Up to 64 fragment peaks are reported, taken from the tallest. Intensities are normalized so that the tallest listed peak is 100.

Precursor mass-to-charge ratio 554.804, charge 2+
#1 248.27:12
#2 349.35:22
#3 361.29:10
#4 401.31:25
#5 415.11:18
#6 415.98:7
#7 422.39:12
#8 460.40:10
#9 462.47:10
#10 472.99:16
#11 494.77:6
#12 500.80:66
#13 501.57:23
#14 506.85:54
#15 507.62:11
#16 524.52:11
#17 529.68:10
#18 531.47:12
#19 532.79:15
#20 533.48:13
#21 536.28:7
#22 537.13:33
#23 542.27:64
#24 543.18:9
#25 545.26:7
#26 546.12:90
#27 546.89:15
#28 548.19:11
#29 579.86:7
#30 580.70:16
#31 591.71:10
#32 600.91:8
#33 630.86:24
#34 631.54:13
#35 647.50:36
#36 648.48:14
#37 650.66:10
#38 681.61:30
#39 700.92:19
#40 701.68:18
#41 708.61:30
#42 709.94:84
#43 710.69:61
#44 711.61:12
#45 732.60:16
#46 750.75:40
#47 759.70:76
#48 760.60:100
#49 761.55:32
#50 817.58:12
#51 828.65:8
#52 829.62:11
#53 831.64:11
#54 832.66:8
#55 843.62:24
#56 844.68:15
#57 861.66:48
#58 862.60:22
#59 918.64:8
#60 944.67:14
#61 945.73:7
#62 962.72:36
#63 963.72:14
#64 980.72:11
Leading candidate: REDVFITTK
Assignment confidence: confident, 98%
Molecular formula: C49H81N13O16
Calculated mass: 1107.5924 Da
Cleavages seen: 5 of 8
Neutral mass: 1107.593 Da
Peak assignments: [(248.27, "y2"), (349.35, "y3"), (401.31, "b3"), (462.47, "y4"), (546.12, "precursor-H2O^2"), (647.50, "b5"), (648.48, "b5+i"), (708.61, "y6"), (732.60, "a6"), (760.60, "b6"), (761.55, "b6+i"), (843.62, "b7-H2O"), (844.68, "b7-H2O+i"), (861.66, "b7"), (862.60, "b7+i"), (944.67, "b8-H2O"), (962.72, "b8"), (963.72, "b8+i")]

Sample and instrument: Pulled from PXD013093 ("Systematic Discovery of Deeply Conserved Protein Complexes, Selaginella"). The origin of the sample is Selaginella moellendorffii. The sample: run type: fraction series; material: green tissue; extract: native protein extract, size exclusion chromatography; fraction: SEC fraction 26. The digestion used trypsin. Instrument: Orbitrap Fusion Lumos. Fragment tolerance: 0.5 m/z.